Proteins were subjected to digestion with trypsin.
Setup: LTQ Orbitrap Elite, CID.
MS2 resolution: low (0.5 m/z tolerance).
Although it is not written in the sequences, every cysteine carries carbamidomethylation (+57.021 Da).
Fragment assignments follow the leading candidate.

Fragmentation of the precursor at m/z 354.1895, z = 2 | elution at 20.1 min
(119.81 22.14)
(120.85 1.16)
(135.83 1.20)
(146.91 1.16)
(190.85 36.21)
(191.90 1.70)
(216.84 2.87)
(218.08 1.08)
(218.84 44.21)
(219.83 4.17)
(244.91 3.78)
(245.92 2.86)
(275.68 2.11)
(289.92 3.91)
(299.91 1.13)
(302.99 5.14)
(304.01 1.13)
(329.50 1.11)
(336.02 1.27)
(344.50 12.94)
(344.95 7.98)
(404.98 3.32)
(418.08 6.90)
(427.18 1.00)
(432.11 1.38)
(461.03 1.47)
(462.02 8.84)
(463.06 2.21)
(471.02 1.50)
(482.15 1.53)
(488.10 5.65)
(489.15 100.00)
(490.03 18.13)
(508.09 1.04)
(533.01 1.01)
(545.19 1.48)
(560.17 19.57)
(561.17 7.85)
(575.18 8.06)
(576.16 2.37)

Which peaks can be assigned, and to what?
- a2, 190.85
- b2, 218.84
- y5++, 244.91
- b3, 289.92
- y3, 302.99
- precursor-H2O++, 344.95
- b4, 404.98
- y4, 418.08
- b5, 462.02
- b5 iso1, 463.06
- y5, 489.15
- y5 iso1, 490.03
- y6, 560.17

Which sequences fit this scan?
FAADGVK
Probability correct: 99%
Other contenders: none close